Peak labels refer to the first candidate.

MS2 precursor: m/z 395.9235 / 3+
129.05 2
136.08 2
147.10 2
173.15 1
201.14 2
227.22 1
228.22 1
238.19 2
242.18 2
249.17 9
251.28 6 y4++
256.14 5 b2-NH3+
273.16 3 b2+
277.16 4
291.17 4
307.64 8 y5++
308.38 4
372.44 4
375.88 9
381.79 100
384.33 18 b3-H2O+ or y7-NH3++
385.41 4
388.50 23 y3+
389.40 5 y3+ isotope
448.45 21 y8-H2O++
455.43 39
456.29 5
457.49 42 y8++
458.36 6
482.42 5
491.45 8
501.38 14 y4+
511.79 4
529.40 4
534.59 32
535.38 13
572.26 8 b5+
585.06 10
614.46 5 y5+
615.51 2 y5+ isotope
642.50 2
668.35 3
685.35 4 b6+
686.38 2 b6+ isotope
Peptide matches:
  [Carbamyl]-TKEAVLLLKK	weak, 55%
  TK[Carbamyl]EAVLLLKK	very weak, 25%
Too few site-determining ions to place the modification firmly.
Protein's organism: Homo sapiens

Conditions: The study covers Homo sapiens and Mus musculus. The enzyme used for digestion was trypsin. Fragment masses are of low resolution, good to about 0.5 m/z.